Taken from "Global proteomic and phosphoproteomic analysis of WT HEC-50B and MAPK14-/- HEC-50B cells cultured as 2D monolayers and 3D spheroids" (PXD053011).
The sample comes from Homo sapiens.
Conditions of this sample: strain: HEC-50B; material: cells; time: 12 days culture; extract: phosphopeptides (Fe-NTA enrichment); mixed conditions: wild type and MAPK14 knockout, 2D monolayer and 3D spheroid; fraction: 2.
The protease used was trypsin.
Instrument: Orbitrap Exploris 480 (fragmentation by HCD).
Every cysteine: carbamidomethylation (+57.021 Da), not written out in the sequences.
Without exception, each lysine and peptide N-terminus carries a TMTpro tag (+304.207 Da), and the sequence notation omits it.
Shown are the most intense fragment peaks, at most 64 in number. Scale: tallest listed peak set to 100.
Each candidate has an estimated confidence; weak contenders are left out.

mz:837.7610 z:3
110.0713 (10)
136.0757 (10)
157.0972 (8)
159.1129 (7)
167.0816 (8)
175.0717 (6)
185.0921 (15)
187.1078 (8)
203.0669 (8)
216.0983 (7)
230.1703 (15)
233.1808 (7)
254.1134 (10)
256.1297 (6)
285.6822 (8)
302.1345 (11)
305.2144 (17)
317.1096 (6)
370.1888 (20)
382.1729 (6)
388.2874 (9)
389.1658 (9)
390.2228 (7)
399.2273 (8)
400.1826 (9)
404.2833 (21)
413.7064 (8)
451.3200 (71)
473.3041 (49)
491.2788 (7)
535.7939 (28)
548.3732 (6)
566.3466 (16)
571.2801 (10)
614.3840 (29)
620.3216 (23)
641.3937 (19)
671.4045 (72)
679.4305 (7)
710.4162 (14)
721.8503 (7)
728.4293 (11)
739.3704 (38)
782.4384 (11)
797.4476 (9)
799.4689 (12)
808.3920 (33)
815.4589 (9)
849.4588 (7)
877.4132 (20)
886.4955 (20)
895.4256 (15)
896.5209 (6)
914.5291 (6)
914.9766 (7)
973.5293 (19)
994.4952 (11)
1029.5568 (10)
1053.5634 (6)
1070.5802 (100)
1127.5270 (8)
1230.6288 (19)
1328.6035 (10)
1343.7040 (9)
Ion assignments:
- 451.32: y1
- 614.38: y2
- 671.40: y3
- 799.47: y4
- 886.50: y5
- 973.53: y6
- 1070.58: y7
- 535.79: y7++
- 404.28: b1
- 571.28: b2
- 739.37: b4
- 1127.53: b8
- 1328.60: b10
- 782.44: y4-NH3
- 1053.56: y7-NH3
- 473.30: b2-H3PO4
- 641.39: b4-H3PO4
- 728.43: b5-H3PO4
- 808.39: b5-H2O
- 815.46: b6-H3PO4
- 895.43: b6-H2O
- 914.53: b7-H3PO4
- 994.50: b7-H2O
- 1029.56: b8-H3PO4
- 1230.63: b10-H3PO4
- 1343.70: b11-H3PO4
- 157.10: int PS-CO
- 159.11: int SV-CO
- 167.08: int PS-H2O
- 175.07: int SS
- 185.09: int PS
- 187.11: int SV
- 203.07: int DS
- 216.10: int SQ
- 256.13: int PAS
- 302.13: int SVD
- 317.11: int DSN
- 389.17: int SSVD
- 400.18: int PSSQ
- 136.08: immonium Y
- 305.21: intact tag
Shortlist:
  VS[Phospho]PASSVDSNIPSSQGYK	99%
Modified residues: phosphorylation on S2
Theoretical neutral mass: 2510.2551 Da
Share of listed intensity explained: 77%
Bonds covered: 12 of 17
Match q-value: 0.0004
Protein match: AF4/FMR2 family member 4 (AFF4, Q9UHB7)
Position in protein: 486-503
Species: Homo sapiens
Observed mass: 2510.261 Da